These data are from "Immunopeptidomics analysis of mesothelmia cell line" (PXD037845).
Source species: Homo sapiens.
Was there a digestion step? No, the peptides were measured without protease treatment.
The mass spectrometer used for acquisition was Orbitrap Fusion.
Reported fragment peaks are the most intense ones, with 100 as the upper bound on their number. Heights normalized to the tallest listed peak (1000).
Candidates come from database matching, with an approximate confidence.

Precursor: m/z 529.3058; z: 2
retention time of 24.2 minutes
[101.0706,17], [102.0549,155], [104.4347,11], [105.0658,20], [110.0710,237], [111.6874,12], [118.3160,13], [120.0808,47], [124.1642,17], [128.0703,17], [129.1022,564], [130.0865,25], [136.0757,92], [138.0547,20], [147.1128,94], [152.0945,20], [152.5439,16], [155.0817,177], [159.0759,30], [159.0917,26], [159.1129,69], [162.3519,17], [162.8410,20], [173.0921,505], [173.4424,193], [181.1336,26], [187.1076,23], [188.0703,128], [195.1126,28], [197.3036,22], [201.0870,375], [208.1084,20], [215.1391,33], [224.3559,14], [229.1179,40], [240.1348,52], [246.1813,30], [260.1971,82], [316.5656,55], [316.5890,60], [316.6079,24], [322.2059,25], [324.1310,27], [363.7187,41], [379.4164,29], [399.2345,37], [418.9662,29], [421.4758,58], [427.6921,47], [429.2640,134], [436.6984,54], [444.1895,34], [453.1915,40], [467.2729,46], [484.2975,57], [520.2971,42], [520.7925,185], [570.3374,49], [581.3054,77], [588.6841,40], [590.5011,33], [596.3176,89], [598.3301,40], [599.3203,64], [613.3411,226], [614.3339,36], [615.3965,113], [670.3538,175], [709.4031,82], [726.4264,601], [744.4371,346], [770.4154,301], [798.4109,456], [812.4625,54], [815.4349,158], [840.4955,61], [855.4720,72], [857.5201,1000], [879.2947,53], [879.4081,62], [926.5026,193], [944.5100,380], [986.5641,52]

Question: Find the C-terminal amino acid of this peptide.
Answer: L/I (leucine or isoleucine).

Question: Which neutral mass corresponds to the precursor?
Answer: By the relation M = (m/z − 1.00728) × 2, M is 1056.597 Da.

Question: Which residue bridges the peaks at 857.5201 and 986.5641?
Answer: gap=129.0440; residue=glutamate (E); residue mass=129.0426

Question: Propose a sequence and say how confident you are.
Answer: AELERAQKI
Assignment confidence: 0.99

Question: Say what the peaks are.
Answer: 260.1971 y2, 615.3965 y5, 744.4371 y6, 857.5201 y7, 429.2640 y7++, 986.5641 y8, 201.0870 b2, 599.3203 b5, 670.3538 b6, 798.4109 b7, 926.5026 b8, 726.4264 y6-H2O, 363.7187 y6-H2O++, 840.4955 y7-NH3, 581.3054 b5-H2O, 173.0921 a2, 770.4154 a7, 520.2971 precursor-H2O++, 520.7925 precursor-NH3++, 399.2345 LER internal, 484.2975 RAQK internal, 101.0706 immonium Q, 102.0549 immonium E

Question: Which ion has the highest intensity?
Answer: The m/z 857.5201 peak is y7, meaning the last 7 residues (LERAQKI), charge 1+.

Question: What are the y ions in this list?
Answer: y2, y5, y6, y7 and y8.

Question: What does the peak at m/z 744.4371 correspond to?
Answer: m/z 744.4371: y6, the last 6 residues (ERAQKI), charge 1+.

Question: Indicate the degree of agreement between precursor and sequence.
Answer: Theoretical m/z 529.3037; mass error +4.1 ppm.